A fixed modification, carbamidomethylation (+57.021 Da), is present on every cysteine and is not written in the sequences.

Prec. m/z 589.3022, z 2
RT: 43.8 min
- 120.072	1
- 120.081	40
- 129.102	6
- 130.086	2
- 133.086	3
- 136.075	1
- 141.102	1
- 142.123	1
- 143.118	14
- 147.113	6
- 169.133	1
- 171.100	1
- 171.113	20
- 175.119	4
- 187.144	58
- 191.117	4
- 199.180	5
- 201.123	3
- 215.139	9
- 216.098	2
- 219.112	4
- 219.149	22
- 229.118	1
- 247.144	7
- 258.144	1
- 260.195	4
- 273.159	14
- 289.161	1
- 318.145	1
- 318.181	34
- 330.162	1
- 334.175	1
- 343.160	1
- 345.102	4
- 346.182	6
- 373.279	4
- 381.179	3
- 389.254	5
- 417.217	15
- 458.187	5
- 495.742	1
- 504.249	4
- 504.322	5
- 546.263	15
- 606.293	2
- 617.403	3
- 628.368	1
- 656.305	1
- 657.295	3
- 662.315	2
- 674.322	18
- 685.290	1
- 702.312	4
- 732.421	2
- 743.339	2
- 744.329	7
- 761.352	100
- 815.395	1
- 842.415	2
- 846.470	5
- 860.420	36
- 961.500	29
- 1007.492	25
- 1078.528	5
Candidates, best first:
1. VAFVSQEAGNR: 0.99
Modifications: none
Theoretical neutral mass: 1176.5887 Da
Bonds covered: 10 of 10
Observed mass: 1176.590 Da
Order taken from the database: none
Ion assignments:
y1+ +R 175.12
y2+ +N 289.16
y3+ +G 346.18
y4+ +A 417.22
y5+ +E 546.26
y6+ +Q 674.32
y7+ +S 761.35
y7++ 381.18
y8+ +V 860.42
y9+ +F 1007.49
y9++ 504.25
y10+ +A 1078.53
b2+ +VA 171.11
b3+ +F 318.18
y6-H2O+ 656.31
y6-NH3+ 657.30
y7-H2O+ 743.34
y7-NH3+ 744.33
y8-H2O+ 842.42
b8-NH3+ 815.40
a2+ 143.12
int(AF-CO) 191.12
int(SQ) 216.10
int(AF) 219.11
int(FV-CO) 219.15
int(FV) 247.14
int(FVS) 334.18
Imm-F 120.08

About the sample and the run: Sample organism: Homo sapiens. Fragment ions were generated by HCD.